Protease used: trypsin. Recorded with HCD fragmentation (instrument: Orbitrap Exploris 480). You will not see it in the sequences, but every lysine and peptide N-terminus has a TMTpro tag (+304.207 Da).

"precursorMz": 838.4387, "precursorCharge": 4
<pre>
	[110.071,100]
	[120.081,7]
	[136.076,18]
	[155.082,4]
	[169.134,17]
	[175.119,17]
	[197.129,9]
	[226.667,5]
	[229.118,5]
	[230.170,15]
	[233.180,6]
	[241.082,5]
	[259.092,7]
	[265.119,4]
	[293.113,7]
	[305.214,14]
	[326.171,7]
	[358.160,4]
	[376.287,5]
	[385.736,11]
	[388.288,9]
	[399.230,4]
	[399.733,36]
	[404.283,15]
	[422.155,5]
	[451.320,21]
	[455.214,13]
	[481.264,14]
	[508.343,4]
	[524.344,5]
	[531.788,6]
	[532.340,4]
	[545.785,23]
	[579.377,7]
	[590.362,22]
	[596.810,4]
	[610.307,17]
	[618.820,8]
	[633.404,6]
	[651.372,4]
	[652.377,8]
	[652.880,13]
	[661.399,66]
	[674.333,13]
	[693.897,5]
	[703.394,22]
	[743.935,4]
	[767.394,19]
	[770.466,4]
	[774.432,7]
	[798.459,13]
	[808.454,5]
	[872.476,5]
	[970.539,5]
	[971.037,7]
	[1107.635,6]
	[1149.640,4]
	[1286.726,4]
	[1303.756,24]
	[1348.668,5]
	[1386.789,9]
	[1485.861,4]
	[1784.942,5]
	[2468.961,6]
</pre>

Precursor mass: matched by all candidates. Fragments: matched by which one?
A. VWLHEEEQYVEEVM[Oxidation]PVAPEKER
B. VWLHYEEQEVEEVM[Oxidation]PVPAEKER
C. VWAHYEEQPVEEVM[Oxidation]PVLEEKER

Option: C; peptide: VWAHYEEQPVEEVM[Oxidation]PVLEEKER. The matched b and y ions number 3 for A, 3 for B and 13 for C.

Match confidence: secure
Explained peaks: 110.07 = Imm-H, 136.08 = Imm-Y, 169.13 = internal PV-CO, 175.12 = y1, 197.13 = internal PV, 229.12 = internal VE, 241.08 = internal EE-H2O, 259.09 = internal EE, 265.12 = internal YE-CO, 293.11 = internal YE, 305.21 = whole tag, 326.17 = internal PVE, 358.16 = internal VEE, 376.29 = a1, 399.73 = b4++, 404.28 = b1, 422.16 = internal YEE, 455.21 = internal PVEE, 481.26 = b5++, 545.79 = b6++, 590.36 = b2, 610.31 = b7++, 633.40 = a3, 652.38 = y8++, 652.88 = y8++ isotope, 661.40 = b3, 674.33 = b8++, 770.47 = a4, 798.46 = b4, 1107.64 = y6, 1286.73 = y8-NH3, 1303.76 = y8, 1386.79 = y9-CH4SO, 1485.86 = y10-CH4SO